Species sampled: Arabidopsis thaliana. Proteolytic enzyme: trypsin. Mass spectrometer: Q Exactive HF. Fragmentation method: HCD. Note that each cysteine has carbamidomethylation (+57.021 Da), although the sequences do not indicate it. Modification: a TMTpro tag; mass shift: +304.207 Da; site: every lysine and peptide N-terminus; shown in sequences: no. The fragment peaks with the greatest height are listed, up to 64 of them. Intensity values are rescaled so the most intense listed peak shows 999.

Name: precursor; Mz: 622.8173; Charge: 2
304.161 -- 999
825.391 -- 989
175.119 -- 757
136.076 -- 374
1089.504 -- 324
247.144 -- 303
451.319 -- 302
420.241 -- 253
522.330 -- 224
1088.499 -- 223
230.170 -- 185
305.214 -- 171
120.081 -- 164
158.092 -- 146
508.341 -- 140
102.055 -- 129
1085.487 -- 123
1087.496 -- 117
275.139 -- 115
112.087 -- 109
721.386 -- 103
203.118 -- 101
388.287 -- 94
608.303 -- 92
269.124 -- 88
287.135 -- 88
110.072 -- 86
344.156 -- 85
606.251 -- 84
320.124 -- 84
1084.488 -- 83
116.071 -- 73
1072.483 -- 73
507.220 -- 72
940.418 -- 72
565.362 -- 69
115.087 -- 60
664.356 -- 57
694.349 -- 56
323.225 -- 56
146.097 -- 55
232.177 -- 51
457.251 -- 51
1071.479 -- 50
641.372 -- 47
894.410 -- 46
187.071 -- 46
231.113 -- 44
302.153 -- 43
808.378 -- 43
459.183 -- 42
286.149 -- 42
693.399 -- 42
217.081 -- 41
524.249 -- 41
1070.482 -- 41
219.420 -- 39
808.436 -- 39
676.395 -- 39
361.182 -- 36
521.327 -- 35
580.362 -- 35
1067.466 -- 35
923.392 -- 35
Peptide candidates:
* N(+0.98)MGLYGER, very strong
PTMs: deamidation on N1 | Mass error: +0.7 ppm | Explained intensity: 53% | Cleavages seen: 7 of 7
Ions assigned: 175.119 -> y1 +R, 304.161 -> y2 +E, 361.182 -> y3 +G, 524.249 -> y4 +Y, 694.349 -> y6 +GL, 825.391 -> y7 +M, 420.241 -> b1 +N(+0.98), 608.303 -> b3 +MG, 721.386 -> b4 +L, 158.092 -> y1-NH3, 286.149 -> y2-H2O, 287.135 -> y2-NH3, 344.156 -> y3-NH3, 507.220 -> y4-NH3, 187.071 -> internal-GE, 302.153 -> internal-MGL, 102.055 -> Imm-E, 112.087 -> Imm-R-NH3, 136.076 -> Imm-Y, 305.214 -> whole tag